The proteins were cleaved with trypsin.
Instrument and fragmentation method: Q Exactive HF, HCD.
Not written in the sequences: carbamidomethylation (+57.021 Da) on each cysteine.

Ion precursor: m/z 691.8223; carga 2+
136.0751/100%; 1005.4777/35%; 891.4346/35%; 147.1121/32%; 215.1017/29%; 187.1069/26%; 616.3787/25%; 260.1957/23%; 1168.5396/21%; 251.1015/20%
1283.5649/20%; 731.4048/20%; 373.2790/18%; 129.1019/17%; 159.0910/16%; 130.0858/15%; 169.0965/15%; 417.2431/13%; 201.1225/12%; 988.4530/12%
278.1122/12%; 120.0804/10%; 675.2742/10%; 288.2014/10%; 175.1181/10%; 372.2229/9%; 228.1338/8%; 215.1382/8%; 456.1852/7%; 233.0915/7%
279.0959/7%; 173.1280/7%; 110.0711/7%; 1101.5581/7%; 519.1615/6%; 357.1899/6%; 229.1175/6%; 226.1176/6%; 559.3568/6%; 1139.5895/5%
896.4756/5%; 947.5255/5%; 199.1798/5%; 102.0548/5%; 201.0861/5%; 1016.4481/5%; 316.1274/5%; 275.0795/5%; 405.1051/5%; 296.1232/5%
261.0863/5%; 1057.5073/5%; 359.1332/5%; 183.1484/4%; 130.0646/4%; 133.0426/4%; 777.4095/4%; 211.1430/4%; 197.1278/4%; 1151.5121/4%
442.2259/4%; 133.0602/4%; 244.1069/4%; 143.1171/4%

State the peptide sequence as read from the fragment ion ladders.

The precursor ion (m/z 691.8223, charge 2+) has a neutral mass of 1381.630 Da.

y ladder from the C-terminus, baseline water + proton = 19.018:
y1 147.1121: +128.0943 = K
y2 260.1957: +113.0836 = L/I
y3 373.2790: +113.0833 = L/I
y4 559.3568: +186.0778 = W
y5 616.3787: +57.0219 = G
y6 731.4048: +115.0261 = D
y7 891.4346: +160.0298 = C(+57.02)
y8 1005.4777: +114.0431 = N
y9 1168.5396: +163.0619 = Y
y10 1283.5649: +115.0253 = D
MH+ exceeds the last y ion by 99.07, corresponding to V

The matching peptide is VDYNCDGWLLK; 1381.634 Da is its calculated mass. Caveat: nothing in these steps tells L from I.

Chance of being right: 0.99
Peak assignments: {"y1-H2O": 129.10, "y1-NH3": 130.09, "immonium C(cam)": 133.04, "immonium Y": 136.08, "y1": 147.11, "immonium W": 159.09, "a2": 187.11, "b2": 215.10, "int(GW)": 244.11, "int(DY-CO)": 251.10, "y2": 260.20, "int(NC)": 275.08, "int(YN)": 278.11, "int(DY)": 279.10, "int(GWL)": 357.19, "int(DGW)": 359.13, "y3": 373.28, "int(CDGW)": 519.16, "y4": 559.36, "y5": 616.38, "y6": 731.40, "y7": 891.43, "y8-NH3": 988.45, "y8": 1005.48, "y9-NH3": 1151.51, "y9": 1168.54, "y10": 1283.56}